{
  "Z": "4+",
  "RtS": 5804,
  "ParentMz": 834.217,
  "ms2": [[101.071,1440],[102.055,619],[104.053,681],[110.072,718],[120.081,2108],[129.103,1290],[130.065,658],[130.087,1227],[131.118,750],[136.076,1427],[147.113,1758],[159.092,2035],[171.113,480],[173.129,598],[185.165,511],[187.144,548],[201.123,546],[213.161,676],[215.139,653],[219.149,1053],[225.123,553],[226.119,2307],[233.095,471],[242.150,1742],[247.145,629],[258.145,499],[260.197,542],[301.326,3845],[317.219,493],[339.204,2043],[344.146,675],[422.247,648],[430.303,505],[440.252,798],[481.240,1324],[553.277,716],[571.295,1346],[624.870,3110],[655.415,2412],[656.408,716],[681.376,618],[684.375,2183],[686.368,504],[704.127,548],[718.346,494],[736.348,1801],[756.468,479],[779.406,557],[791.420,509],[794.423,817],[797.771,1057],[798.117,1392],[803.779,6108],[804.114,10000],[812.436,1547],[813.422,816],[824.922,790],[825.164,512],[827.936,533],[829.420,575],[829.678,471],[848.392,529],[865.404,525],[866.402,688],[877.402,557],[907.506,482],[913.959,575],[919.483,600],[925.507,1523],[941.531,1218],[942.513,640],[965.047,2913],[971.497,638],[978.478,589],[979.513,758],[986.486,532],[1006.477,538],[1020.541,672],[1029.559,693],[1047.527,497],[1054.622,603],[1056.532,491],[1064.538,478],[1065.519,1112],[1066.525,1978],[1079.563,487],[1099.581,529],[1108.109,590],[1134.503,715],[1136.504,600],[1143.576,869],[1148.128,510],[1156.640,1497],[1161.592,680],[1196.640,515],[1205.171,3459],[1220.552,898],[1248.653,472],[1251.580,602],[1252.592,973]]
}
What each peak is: y1 +K 147.113; y2 +L 260.197; y3 +G 317.219; y4 +L 430.303; y6 +PQ 655.415; y7 +T 756.468; y10 +LGQ 1054.622; y12++ +PP 624.870; y18++ 965.047; y21++ +SAQ 1108.109; y22++ +P 1156.640; y23++ +P 1205.171; y23+++ 803.779; b2 +LQ 242.150; b3 +P 339.204; b7 812.436; y1-H2O 129.103; y1-NH3 130.087; y22-NH3++ 1148.128; y23-NH3++ 1196.640; b2-NH3 225.123; b7-H2O 794.423; b8-H2O 907.506; internal PQIT 440.252; internal PPSAQ 481.240; internal PQITM 571.295; internal PQITMI 684.375; Imm-Q 101.071; Imm-M 104.053; y23+++ isotope 804.114
Call: LQPQITMIPPSAQPPRTQTPPLGQTPQLGLK
Est. probability: 99%
PTMs: none
Molecular formula: C149H249N41O43S
Calculated monoisotopic mass: 3332.8279 Da
Matched intensity: 48%
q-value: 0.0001
Protein match: Eukaryotic translation initiation factor 4 gamma 2 (Eif4g2, Q62448)
Residues: 489-519
Observed mass: 3332.839 Da
Stretches of unproven order: L1-Q2, Q4-M7, S11-Q13, P14-T19, L22-Q24, P26-Q27

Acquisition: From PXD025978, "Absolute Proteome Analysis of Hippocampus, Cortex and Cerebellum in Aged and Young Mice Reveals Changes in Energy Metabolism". Organism of origin: Mus musculus. Brain regions lysed in SDS; MED FASP digestion with LysC then trypsin without cysteine alkylation; LC-MS/MS on Q Exactive HF; MaxQuant analysis with total protein approach quantification. Sample details: strain: C57BL/10J; extract: SDS lysate, MED FASP LysC and trypsin digest. The enzyme used for digestion was trypsin. Mass spectrometer Q Exactive HF, fragmentation HCD.